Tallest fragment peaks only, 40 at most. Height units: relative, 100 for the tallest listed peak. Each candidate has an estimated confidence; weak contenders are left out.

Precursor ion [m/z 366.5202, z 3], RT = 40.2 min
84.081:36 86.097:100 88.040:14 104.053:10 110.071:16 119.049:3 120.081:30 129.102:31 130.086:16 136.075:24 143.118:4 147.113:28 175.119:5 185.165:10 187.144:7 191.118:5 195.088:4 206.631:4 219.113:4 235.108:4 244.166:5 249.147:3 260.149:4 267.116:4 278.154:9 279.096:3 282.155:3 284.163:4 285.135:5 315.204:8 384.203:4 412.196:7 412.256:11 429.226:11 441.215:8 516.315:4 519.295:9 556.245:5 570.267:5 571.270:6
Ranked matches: {"KWNLDYMK": "high"}
Calculated mass: 1096.5376 Da
Error: +1.1 ppm
Explained intensity: 64%
Backbone bonds with an ion: 5 of 7
Measured neutral mass: 1096.539 Da
Stretches of unproven order: K1-N3
Fragment ions: imm(K-NH3) 84.08 | imm(L/I) 86.10 | imm(D) 88.04 | imm(M) 104.05 | y1-H2O 129.10 | y1-NH3 130.09 | imm(Y) 136.08 | y1 147.11 | y2 278.15 | int(DY) 279.10 | b3-NH3 412.20 | b3 429.23 | y3 441.22 | y4 556.25

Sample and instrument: Origin (species): Maribacter sp. MAR_2009_72. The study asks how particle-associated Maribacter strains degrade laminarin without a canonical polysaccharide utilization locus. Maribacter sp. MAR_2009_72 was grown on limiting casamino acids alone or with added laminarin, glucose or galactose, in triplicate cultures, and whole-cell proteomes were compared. Sample details: strain: MAR_2009_72 (DSM 29384); material: cells; medium: HaHa_100V with 0.3 g/L casamino acids; treatment: galactose; dose: 2 g/L; time: harvest at OD600 0.25. Protease for the digest: trypsin. Measured on Q Exactive HF (HCD).